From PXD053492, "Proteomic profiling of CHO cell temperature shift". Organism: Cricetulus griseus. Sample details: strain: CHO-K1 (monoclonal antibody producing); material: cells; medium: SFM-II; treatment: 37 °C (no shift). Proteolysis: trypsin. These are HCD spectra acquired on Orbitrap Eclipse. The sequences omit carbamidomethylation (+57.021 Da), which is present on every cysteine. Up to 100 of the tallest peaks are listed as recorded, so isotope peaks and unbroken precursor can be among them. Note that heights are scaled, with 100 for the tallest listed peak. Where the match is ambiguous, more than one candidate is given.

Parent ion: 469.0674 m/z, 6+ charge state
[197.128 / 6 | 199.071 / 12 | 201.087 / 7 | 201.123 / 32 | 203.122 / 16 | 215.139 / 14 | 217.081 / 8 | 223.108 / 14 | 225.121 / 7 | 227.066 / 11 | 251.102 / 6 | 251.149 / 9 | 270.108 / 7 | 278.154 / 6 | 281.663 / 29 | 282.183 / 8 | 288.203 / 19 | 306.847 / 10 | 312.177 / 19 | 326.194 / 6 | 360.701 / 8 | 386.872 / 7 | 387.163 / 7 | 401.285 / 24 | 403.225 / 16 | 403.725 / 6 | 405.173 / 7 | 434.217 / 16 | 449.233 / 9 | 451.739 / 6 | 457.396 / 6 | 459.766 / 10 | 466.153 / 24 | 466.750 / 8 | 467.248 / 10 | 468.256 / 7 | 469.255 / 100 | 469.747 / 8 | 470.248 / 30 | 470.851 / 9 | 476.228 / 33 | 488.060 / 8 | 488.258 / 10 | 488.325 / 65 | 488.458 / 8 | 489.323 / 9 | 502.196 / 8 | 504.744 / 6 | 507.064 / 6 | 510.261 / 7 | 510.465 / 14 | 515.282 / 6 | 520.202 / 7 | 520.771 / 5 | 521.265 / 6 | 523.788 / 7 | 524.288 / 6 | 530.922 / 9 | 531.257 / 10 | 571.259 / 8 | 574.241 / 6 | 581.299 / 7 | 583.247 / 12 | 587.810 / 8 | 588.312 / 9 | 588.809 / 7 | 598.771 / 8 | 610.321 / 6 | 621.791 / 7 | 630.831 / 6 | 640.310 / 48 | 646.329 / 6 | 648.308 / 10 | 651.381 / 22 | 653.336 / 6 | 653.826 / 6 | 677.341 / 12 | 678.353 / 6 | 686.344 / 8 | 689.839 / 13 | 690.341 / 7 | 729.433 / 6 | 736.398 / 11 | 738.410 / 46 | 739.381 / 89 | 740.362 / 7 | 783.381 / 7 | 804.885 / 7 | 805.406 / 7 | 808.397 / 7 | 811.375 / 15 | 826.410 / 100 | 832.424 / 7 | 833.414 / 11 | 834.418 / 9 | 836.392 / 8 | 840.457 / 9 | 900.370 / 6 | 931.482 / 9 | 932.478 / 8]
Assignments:
- 217.081: a2
- 225.121: y3^2
- 227.066: b2-H2O
- 281.663: y4^2
- 306.847: y7^3
- 312.177: y2
- 403.225: y6^2
- 403.725: y6^2 iso1
- 449.233: y3
- 459.766: y7^2
- 515.282: y8-H2O^2
- 574.241: b5
- 646.329: y10^2
- 677.341: y5
- 689.839: y11^2
- 690.341: y11^2 iso1
- 740.362: y12^2
- 804.885: y13^2
- 833.414: b21^3
Top hit: EDESIRPFKVETSDEEIKDLHHR (confident, 99%)
Theoretical neutral mass: 2808.3678 Da | Backbone bonds with an ion: 11 of 22 | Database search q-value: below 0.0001 | Observed mass: 2808.361 Da | Order not fixed by the main ion series: E1-I5, R6-V10, D14-E16, H22-R23